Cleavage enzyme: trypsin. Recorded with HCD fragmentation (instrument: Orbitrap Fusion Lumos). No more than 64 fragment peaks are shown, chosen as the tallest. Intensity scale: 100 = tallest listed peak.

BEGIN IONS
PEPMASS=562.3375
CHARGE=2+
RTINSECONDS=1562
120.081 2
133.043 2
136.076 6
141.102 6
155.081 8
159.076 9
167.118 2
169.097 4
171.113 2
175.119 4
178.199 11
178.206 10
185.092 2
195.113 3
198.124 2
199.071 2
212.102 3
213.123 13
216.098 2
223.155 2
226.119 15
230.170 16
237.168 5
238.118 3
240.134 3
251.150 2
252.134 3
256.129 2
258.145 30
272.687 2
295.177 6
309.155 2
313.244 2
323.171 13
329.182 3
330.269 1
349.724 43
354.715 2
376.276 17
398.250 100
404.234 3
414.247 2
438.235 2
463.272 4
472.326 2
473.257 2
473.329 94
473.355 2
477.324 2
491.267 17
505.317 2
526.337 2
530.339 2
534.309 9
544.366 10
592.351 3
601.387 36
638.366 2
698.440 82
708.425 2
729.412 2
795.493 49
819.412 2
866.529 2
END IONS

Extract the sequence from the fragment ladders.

The uncharged mass of the precursor at m/z 562.3375 (2+) is 1122.660 Da.

y ladder (C-terminus first), start = water + proton (19.018):
y1 376.276: +357.258 = K(+229.16)
y2 473.329: +97.053 = P
y3 544.366: +71.037 = A
y4 601.387: +57.021 = G
y5 698.440: +97.053 = P
y6 795.493: +97.053 = P
y7 866.529: +71.036 = A
What remains between the final y ion and the whole peptide (MH+)? 257.14 = maybe R + T; order not shown

With a proton (1.007) as the starting point, the b ladder from the N-terminus reads:
b2 159.076: +158.069 = maybe A + S, or G + T; order not shown
b3 258.145: +99.069 = V
b4 329.182: +71.037 = A

So far the sequence reads (158.069 Da)VAPPGAPK(tmt), with masses in place of the unread parts.

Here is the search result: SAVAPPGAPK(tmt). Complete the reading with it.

The gap of 158.069 is SA, calculated 158.069.
Whole peptide: calculated 1122.660 Da, measured 1122.660.

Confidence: 99%
Matched peaks:
* 141.102 = int. AP-CO
* 155.081 = int. PG
* 159.076 = b2
* 167.118 = int. PP-CO
* 169.097 = int. AP
* 171.113 = int. AV
* 195.113 = int. PP
* 226.119 = int. PGA
* 230.170 = cleaved tag
* 240.134 = b3-H2O
* 252.134 = int. PPG
* 258.145 = b3
* 323.171 = int. APPG
* 329.182 = b4
* 349.724 = y5++
* 376.276 = y1
* 398.250 = y6++
* 473.329 = y2
* 544.366 = y3
* 601.387 = y4
* 698.440 = y5
* 795.493 = y6
* 866.529 = y7